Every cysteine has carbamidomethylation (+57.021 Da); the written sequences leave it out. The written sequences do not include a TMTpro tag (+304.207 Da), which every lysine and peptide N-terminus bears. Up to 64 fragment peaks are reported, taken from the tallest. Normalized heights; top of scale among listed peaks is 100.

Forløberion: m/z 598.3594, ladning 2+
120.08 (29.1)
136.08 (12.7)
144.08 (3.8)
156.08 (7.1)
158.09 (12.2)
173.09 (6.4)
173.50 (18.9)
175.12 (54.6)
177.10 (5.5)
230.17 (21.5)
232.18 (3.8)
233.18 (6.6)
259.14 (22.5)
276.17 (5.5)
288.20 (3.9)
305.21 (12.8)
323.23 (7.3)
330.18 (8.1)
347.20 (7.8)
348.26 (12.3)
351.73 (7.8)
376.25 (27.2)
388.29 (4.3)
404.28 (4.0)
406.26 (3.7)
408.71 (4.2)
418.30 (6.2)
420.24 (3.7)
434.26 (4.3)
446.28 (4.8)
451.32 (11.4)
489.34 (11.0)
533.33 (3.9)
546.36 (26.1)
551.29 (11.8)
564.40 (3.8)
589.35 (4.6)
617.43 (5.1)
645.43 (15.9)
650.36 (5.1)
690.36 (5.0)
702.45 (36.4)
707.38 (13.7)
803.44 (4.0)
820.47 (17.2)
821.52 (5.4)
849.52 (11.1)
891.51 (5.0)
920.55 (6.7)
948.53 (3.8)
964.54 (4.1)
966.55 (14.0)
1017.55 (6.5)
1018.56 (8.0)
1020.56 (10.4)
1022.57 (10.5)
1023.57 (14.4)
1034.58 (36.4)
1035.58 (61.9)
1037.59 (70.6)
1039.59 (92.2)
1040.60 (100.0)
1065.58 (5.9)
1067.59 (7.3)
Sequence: ALGVGFATR
P(correct): 99%
Close rivals: n/a
Formula: C48[13C]7H91N13[15N]2O14
Monoisotopic mass: 1194.7045 Da
Error: -0.3 ppm
Share of listed intensity explained: 38%
Backbone bonds with an ion: 8 of 8
Protein match: Fatty acid-binding protein, brain (Fabp7, P55051)
Organism: Rattus norvegicus
Residues whose order the peaks leave open: none
Ion assignments:
120.08,immonium F
158.09,y1-NH3
175.12,y1
259.14,y2-NH3
276.17,y2
305.21,cleaved tag
330.18,y3-NH3
347.20,y3
348.26,a1
376.25,b1
489.34,b2
546.36,b3
551.29,y5
589.35,prec-H2O++
617.43,a4
645.43,b4
650.36,y6
690.36,y7-NH3
702.45,b5
707.38,y7
803.44,y8-NH3
820.47,y8
821.52,a6
849.52,b6
920.55,b7

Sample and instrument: The biological material was derived from Rattus norvegicus. Conditions of this sample: material: whole brain. Digestion was done with trypsin. Instrument: Orbitrap Fusion (fragmentation by HCD).